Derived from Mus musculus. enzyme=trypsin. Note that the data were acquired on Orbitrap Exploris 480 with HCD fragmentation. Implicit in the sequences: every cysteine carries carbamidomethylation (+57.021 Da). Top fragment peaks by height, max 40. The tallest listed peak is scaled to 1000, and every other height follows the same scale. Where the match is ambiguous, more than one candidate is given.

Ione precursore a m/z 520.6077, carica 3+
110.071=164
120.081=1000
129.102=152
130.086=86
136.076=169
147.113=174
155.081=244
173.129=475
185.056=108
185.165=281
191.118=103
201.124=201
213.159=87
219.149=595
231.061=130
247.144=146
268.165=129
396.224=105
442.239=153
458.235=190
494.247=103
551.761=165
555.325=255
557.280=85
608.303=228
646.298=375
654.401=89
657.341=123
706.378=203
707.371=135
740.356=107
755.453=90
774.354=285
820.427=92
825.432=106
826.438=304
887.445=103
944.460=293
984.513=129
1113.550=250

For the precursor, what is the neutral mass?
Using (m/z − 1.00728) × 3, the mass is 1558.801 Da.

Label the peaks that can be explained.
147.113,y1
442.239,y4
555.325,y5
654.401,y6
755.453,y7
984.513,y9
1113.550,y10
557.280,y10(2+)
657.341,y12(2+)
247.144,b2
129.102,y1-18
130.086,y1-17
219.149,a2
173.129,int(SI-28)
185.165,int(VL-28)
201.124,int(SI)
213.159,int(VL)
110.071,H immonium
120.081,F immonium

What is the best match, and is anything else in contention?
1. FVSIEDNTVLGTHK: 0.99

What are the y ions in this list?
y1, y4, y5, y6, y7, y9, y10 and y12.